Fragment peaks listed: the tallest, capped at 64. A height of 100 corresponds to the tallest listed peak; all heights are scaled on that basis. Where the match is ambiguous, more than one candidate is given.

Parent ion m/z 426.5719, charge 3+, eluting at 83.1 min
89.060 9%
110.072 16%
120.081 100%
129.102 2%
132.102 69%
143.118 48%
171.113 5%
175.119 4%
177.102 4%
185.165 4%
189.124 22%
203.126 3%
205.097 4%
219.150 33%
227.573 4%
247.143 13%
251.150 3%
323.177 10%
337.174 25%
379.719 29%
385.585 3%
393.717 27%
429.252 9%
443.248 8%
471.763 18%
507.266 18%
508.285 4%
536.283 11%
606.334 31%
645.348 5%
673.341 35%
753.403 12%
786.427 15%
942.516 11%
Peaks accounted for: 110.072 [imm H]; 120.081 [imm F]; 132.102 [y_1]; 143.118 [a_2]; 171.113 [b_2]; 177.102 [internal GF-CO]; 189.124 [y_2]; 205.097 [internal GF]; 251.150 [internal HL]; 337.174 [b_6(2+)]; 393.717 [b_7(2+)]; 443.248 [b_8(2+)]; 471.763 [b_9(2+)]; 508.285 [a_5]; 536.283 [b_5]; 645.348 [a_6]; 673.341 [b_6]; 786.427 [b_7]; 942.516 [b_9]
Possible identities:
#1 GLDHLHLVGFGL (prob. 0.99)
Chemical formula: C60H92N16O15
Calculated monoisotopic mass: 1276.6928 Da
Explained intensity: 70%
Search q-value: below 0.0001
From protein: Uncharacterized protein (MXAN_4181, Q1D4R7)
Location: 1127-1138
Measured neutral mass: 1276.694 Da

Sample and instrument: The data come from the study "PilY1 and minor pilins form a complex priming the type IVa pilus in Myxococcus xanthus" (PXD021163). The analysed material came from Myxococcus xanthus DK 1622. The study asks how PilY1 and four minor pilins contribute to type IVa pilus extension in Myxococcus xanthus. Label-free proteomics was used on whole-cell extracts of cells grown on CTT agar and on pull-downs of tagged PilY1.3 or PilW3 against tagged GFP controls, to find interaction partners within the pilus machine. Conditions of this sample: strain: DK1622 derivative. Enzyme: trypsin. The instrument in this experiment was Q Exactive.